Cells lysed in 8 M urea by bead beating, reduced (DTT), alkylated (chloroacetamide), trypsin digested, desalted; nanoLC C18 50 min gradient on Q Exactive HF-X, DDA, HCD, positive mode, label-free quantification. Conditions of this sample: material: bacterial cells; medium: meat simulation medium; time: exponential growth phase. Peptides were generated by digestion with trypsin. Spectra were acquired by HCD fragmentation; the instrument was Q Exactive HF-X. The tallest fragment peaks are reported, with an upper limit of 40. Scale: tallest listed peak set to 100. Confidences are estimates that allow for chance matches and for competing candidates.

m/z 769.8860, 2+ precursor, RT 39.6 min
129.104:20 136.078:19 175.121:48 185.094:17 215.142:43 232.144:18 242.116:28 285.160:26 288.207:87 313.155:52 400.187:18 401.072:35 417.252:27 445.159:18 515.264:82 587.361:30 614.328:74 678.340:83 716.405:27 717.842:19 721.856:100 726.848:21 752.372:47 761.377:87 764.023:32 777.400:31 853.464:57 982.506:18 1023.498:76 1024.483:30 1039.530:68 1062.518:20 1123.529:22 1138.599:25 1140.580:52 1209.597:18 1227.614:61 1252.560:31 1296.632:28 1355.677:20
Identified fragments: y_1 +R (175.121); y_9 (1023.498); y_11 +SV (1209.597); y_12 +S (1296.632); a_2 (215.142); precursor-NH3++ (761.377)
Candidates: {"EISSVSNTEAFQAR": "90%"}
Modified residues: none
Elemental formula: C64H103N19O25
Calculated mass: 1537.7372 Da
Explained intensity: 19%
Observed mass: 1537.757 Da
Stretches of unproven order: E1-I2, S4-V5, S6-A13